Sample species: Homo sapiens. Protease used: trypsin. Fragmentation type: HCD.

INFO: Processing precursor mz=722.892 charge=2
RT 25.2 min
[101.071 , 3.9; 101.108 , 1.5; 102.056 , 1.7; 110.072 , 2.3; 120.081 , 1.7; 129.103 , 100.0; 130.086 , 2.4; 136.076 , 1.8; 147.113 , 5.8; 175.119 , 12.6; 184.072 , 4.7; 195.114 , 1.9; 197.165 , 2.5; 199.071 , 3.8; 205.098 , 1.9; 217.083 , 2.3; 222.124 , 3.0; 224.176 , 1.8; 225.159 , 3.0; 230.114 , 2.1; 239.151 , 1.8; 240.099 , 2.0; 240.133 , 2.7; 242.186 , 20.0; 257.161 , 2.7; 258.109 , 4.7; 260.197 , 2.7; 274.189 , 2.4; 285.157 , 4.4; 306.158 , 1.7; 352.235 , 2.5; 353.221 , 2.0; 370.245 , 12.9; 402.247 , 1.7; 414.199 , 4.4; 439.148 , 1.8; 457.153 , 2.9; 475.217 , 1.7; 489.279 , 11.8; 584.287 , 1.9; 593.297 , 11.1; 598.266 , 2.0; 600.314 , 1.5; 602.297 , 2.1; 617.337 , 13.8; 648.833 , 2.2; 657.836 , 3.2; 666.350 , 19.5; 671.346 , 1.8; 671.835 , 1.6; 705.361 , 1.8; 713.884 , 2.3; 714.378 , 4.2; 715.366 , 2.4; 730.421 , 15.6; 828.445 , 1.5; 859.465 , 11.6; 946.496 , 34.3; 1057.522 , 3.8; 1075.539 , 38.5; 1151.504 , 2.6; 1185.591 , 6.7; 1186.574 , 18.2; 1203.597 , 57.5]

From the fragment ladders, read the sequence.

Precursor m/z 722.892 at 2+ works out to 1443.769 Da neutral mass.

y ions: C-terminus first, starting mass water plus a proton (19.018):
y1 175.119: +156.101 = R
y2 274.189: +99.070 = V
y3 402.247: +128.058 = Q
y4 489.279: +87.032 = S
y5 617.337: +128.058 = Q
y6 730.421: +113.084 = L/I
y7 859.465: +129.044 = E
y8 946.496: +87.031 = S
y9 1075.539: +129.043 = a gap consistent with E
y10 1203.597: +128.058 = Q
How far from the last y ion to MH+? 241.18 = possibly K + L/I (order not shown)

The b-ion series, read from the N-terminus, with a start of 1.007 (one proton):
b2 242.186: +241.179 = possibly K + L/I (order not shown)
b3 370.245: +128.059 = Q
b ion 715.366: +345.121 = a gap, left open
b ion 828.445: +113.079 = L/I

These steps get as far as <241.179>Q<129.043>SELQSQVR, leaving the gaps open. Leu and Ile weigh the same, so both are written L.

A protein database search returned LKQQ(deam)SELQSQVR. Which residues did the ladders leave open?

241.179 = LK (calculated 241.179)
129.043 = Q(deam) (calculated 129.043)
Peptide mass: 1443.768 Da (calculated).

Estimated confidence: 0.99
Marked peaks: 1203.597 y(10), 1075.539 y(9), 946.496 y(8), 242.186 b(2), 666.350 y(11)++, 1186.574 y(10)-NH3, 730.421 y(6), 617.337 y(5), 370.245 b(3), 175.119 y(1), 489.279 y(4), 859.465 y(7), 593.297 y(10)-H2O++, 1185.591 y(10)-H2O, 258.109 int(QQ(deam)), 714.378 precursor-NH3++, 101.071 imm. Q, 1057.522 y(9)-H2O, 199.071 int(Q(deam)S-H2O), 657.836 y(11)-NH3++, 225.159 b(2)-NH3, 257.161 y(2)-NH3, 352.235 b(3)-H2O, 274.189 y(2), 715.366 b(6), 217.083 int(Q(deam)S), 713.884 precursor-H2O++, 602.297 y(10)++, 230.114 int(QQ(deam)-CO), 353.221 b(3)-NH3, 224.176 b(2)-H2O, 102.056 imm. E, 402.247 y(3), 600.314 y(5)-NH3, 101.108 imm. K, 828.445 b(7)